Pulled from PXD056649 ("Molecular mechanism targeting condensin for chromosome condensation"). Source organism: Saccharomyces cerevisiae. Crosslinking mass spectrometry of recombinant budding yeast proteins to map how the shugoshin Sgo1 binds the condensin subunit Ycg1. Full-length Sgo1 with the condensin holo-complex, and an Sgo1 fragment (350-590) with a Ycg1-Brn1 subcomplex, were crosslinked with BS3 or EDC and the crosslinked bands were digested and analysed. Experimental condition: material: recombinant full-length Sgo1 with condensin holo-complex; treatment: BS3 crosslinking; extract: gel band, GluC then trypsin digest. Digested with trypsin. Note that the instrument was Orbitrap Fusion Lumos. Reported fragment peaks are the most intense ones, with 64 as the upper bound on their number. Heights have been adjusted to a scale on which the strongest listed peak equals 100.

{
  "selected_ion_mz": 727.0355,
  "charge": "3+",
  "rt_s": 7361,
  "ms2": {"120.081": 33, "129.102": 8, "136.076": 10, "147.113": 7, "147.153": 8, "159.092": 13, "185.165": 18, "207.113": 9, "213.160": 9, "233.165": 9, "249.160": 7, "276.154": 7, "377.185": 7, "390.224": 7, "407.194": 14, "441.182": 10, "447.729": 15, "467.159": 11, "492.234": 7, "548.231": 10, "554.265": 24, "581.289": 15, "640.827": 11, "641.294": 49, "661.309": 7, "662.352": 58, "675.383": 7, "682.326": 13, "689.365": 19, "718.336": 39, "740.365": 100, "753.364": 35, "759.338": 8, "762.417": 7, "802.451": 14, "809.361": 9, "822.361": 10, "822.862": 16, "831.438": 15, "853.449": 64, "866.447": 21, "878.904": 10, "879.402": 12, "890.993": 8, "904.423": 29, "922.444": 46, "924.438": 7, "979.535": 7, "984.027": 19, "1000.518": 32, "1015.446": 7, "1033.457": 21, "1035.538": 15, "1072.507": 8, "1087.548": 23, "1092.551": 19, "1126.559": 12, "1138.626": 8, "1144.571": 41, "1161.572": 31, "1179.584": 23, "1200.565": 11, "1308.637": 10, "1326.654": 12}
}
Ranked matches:
#1 LPLHVDSC[+57.0215]LGSFIVSFMEK [99%]
PTMs: carbamidomethylation on C8
Theoretical neutral mass: 2178.0853 Da
Matched intensity: 53%
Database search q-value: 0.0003
Species: Saccharomyces cerevisiae
Labelled peaks:
147.113  y1 +K
276.154  y2 +E
407.194  y3 +M
554.265  y4 +F
641.294  y5 +S
740.365  y6 +V
853.449  y7 +I
1000.518  y8 +F
1087.548  y9 +S
1144.571  y10 +G
675.383  b6
762.417  b7 +S
922.444  b8 +C[+57.0215]
1035.538  b9 +L
1092.551  b10 +G
1179.584  b11 +S
1326.654  b12 +F
129.102  y1-H2O
1126.559  y10-H2O
1161.572  b11-H2O
581.289  b11-H2O^2+
1308.637  b12-H2O
185.165  internal IV-CO
213.160  internal IV
120.081  immonium F